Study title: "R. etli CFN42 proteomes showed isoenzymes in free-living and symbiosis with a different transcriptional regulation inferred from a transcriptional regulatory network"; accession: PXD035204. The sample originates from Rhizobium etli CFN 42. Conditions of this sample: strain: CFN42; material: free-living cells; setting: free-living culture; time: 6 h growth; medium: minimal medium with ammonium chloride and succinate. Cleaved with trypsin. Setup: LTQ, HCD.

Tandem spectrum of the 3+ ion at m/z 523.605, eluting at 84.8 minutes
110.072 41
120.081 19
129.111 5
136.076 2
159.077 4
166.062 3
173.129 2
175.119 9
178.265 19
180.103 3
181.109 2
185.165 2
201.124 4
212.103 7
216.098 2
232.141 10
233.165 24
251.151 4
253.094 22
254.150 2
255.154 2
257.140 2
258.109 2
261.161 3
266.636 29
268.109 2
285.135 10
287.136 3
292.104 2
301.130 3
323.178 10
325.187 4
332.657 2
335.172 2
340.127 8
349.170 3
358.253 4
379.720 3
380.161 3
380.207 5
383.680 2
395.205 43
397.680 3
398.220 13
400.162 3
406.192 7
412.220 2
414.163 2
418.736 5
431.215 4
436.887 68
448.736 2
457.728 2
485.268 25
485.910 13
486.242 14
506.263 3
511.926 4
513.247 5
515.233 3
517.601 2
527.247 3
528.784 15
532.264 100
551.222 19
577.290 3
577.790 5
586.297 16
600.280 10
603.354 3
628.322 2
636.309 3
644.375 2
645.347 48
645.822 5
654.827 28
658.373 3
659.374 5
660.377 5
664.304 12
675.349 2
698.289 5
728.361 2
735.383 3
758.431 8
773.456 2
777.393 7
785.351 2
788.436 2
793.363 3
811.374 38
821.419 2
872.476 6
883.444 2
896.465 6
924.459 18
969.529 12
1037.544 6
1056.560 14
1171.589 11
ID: LFHDSPNILHYGR
Confidence: 99%
Alternative assignments: none found
Mods: none
Monoisotopic mass: 1567.7896 Da
Bond coverage: 12 of 12
Source protein: Methionine aminopeptidase (map1, Q2K945)
Residues: 189-201
Taxon: Rhizobium etli
Observed mass: 1567.793 Da
Matched peaks:
| m/z | ion |
|---|---|
| 110.072 | immonium H |
| 120.081 | immonium F |
| 136.076 | immonium Y |
| 175.119 | y1+ |
| 212.103 | int PN |
| 232.141 | y2+ |
| 233.165 | a2+ |
| 251.151 | int LH |
| 253.094 | int HD |
| 257.140 | int FH-CO |
| 261.161 | b2+ |
| 266.636 | y4++ |
| 285.135 | int FH |
| 301.130 | int HY |
| 323.178 | y5++ |
| 325.187 | int PNI |
| 340.127 | int HDS |
| 349.170 | b6++ |
| 379.720 | y6++ |
| 380.207 | b3-H2O+ |
| 395.205 | y3+ |
| 397.680 | b7-NH3++ |
| 398.220 | b3+ |
| 400.162 | int FHD |
| 406.192 | b7++ |
| 412.220 | int SPNI |
| 414.163 | int DSPN |
| 436.887 | y11+++ |
| 485.268 | y8++ |
| 485.910 | y12+++ |
| 486.242 | y12+++ iso1 |
| 513.247 | b4+ |
| 515.233 | y4-NH3+ |
| 517.601 | p-H2O+++ |
| 528.784 | y9++ |
| 532.264 | y4+ |
| 577.290 | y10-H2O++ |
| 577.790 | y10-NH3++ |
| 586.297 | y10++ |
| 600.280 | b5+ |
| 628.322 | y5-NH3+ |
| 645.347 | y5+ |
| 645.822 | y11-H2O++ |
| 654.827 | y11++ |
| 728.361 | y12++ |
| 758.431 | y6+ |
| 793.363 | b7-H2O+ |
| 811.374 | b7+ |
| 872.476 | y7+ |
| 896.465 | a8+ |
| 924.459 | b8+ |
| 969.529 | y8+ |
| 1037.544 | b9+ |
| 1056.560 | y9+ |
| 1171.589 | y10+ |